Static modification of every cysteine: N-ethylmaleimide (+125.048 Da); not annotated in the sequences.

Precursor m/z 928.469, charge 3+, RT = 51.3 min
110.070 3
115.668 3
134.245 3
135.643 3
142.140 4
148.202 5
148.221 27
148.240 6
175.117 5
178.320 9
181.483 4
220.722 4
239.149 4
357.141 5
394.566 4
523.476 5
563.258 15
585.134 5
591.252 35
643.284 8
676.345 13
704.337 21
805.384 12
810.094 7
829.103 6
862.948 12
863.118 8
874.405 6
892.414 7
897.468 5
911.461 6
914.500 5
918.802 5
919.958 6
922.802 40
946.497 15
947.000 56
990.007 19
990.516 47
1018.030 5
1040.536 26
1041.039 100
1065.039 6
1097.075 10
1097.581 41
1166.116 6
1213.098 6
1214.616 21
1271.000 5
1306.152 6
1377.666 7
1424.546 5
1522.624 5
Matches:
* [Gln->pyro-Glu]-QSTGPHLTSPAPVGQFGARPASPAQGQR	very likely
Mods: cyclisation to pyroglutamate on the N-terminus; Chemical formula: C120H187N39O38; Calculated monoisotopic mass: 2782.3899 Da; Explained intensity: 34%; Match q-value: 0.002; Order not fixed by the main ion series: Q1-G4, P5-H6, P10-R19, P20-Q27
Peaks accounted for: 110.070 -> imm(H); 175.117 -> y1; 357.141 -> b4; 563.258 -> a6; 591.252 -> b6; 676.345 -> a7; 704.337 -> b7; 805.384 -> b8; 874.405 -> b9-H2O; 892.414 -> b9; 911.461 -> y9; 922.802 -> parent-NH3+++; 946.497 -> y19++; 990.007 -> y20++; 1040.536 -> y21++; 1097.075 -> y22++

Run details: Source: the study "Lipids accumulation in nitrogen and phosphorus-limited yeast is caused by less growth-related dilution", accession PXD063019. Species listed for the study: Yarrowia lipolytica and Rhodotorula toruloides. Conditions of this sample: strain: IFO0880; material: cells; method: label-free data-dependent acquisition, Orbitrap Fusion Lumos. Protein digestion was performed with trypsin. The spectra were recorded with HCD fragmentation.